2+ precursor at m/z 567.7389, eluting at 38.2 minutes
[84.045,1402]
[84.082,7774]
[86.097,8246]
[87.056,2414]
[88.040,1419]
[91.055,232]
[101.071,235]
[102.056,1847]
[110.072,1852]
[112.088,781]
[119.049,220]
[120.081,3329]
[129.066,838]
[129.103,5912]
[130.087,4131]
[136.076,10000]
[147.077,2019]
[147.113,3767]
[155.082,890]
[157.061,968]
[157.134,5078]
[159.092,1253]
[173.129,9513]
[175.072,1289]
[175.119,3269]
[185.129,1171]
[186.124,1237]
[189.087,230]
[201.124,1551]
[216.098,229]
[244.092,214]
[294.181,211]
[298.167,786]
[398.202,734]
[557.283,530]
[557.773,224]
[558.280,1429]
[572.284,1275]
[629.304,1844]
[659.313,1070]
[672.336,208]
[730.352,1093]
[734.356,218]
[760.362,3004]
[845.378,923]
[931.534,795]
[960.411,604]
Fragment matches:
136.08: Y immonium
120.08: F immonium
175.12: y1
147.08: a2
629.30: y5
88.04: D immonium
175.07: b2
572.28: y4
730.35: y6
157.06: b2-H2O
845.38: y7
112.09: R-NH3 immonium
960.41: y8
Putative peptide: SSDDTGFSYR - 99%
Chemical formula: C47H67N13O20
Monoisotopic mass: 1133.4625 Da
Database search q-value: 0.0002

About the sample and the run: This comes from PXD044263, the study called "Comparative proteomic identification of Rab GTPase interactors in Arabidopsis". Taxonomy: Arabidopsis thaliana. Sample conditions: strain: Col-0; material: roots; treatment: naphthyl acetic acid; dose: 5 µM; time: 3 days after treatment (17 days growth); medium: 0.3x Murashige and Skoog, 1% sucrose, liquid; extract: anti-GFP co-immunoprecipitation of crosslinked microsomes. Digestion was done with trypsin. MS instrument: Q Exactive.